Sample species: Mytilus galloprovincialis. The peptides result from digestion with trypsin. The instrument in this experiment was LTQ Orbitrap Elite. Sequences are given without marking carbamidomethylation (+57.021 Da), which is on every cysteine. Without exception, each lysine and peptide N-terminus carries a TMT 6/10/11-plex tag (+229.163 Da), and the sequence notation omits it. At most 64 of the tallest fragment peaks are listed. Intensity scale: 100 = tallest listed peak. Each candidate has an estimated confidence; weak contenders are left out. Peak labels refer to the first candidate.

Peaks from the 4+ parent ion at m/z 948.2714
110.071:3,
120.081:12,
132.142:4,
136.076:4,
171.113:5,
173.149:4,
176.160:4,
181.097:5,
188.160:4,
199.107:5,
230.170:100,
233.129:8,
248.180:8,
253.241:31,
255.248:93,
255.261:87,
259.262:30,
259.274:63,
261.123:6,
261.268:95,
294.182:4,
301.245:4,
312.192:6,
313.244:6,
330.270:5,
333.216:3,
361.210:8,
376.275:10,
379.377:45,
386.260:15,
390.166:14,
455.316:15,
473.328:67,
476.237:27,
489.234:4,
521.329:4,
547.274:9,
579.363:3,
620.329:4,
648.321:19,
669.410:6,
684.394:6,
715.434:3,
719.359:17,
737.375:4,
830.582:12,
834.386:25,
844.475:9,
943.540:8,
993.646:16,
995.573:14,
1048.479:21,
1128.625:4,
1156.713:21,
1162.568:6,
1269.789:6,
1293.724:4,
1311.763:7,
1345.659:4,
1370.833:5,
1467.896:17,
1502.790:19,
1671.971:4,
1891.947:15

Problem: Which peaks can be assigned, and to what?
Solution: 376.275 = y1 +K, 473.328 = y2 +P, 830.582 = y3 +K, 993.646 = y4 +Y, 1156.713 = y5 +Y, 1269.789 = y6 +I, 1370.833 = y7 +T, 1467.896 = y8 +P, 1671.971 = y10 +GF, 361.210 = b1 +M, 476.237 = b2 +D, 547.274 = b3 +A, 648.321 = b4 +T, 719.359 = b5 +A, 834.386 = b6 +N[Deamidated], 1048.479 = b8 +DV, 1502.790 = b10 +PK, 1891.947 = b13 +PYE, 455.316 = y2-H2O, 333.216 = a1, 620.329 = a4, 294.182 = internal PTI-H2O, 312.192 = internal PTI, 390.166 = internal PYE, 489.234 = internal PYEV, 669.410 = internal DVPK, 684.394 = internal YYK, 715.434 = internal PKPY, 844.475 = internal PKPYE, 943.540 = internal PKPYEV, 995.573 = internal PTIYYK, 120.081 = imm F, 136.076 = imm Y, 230.170 = intact tag

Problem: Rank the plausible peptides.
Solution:
#1 MDATAN[Deamidated]DVPKPYEVQGFPTIYYKPK | 99%